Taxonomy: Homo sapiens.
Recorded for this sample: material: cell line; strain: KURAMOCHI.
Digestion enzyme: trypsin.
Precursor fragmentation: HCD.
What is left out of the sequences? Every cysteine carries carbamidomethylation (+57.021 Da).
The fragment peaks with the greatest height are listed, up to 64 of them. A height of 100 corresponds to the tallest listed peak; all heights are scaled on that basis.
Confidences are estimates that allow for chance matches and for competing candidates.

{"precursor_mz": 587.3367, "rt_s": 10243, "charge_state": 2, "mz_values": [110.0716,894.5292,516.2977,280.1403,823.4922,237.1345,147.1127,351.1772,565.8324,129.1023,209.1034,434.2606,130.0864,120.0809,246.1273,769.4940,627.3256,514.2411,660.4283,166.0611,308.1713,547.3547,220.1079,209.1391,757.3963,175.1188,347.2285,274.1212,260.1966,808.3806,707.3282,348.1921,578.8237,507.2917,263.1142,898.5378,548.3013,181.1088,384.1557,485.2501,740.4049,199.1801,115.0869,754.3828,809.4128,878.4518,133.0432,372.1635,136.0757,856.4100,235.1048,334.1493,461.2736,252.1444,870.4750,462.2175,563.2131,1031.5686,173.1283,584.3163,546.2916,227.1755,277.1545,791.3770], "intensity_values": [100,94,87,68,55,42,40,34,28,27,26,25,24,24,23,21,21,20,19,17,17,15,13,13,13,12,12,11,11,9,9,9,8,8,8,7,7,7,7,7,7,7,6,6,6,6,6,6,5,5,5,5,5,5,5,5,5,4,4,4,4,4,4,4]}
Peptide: [Carbamyl]-VHAYIISSLK (confidence 0.99)
Modified residues: carbamylation on the N-terminus
Elemental formula: C54H88N14O15
Monoisotopic mass: 1172.6554 Da
Precursor mass error: +3.0 ppm
Share of listed intensity explained: 67%
Bonds covered: 9 of 9
Precursor neutral mass: 1172.659 Da
Order not fixed by the main ion series: none
Peaks accounted for:
  110.0716 immonium H
  115.0869 a1
  129.1023 y1-18
  130.0864 y1-17
  136.0757 immonium Y
  147.1127 y1
  181.1088 int(HA-28)
  199.1801 int(II-28)
  209.1034 int(HA)
  227.1755 int(II)
  252.1444 a2
  260.1966 y2
  277.1545 int(YI)
  280.1403 b2
  347.2285 y3
  348.1921 int(AYI)
  351.1772 b3
  372.1635 int(HAY)
  434.2606 y4
  461.2736 int(AYII)
  485.2501 int(HAYI)
  507.2917 y9-18^2
  514.2411 b4
  516.2977 y9^2
  578.8237 p-17^2
  627.3256 b5
  660.4283 y6
  740.4049 b6
  823.4922 y7
  894.5292 y8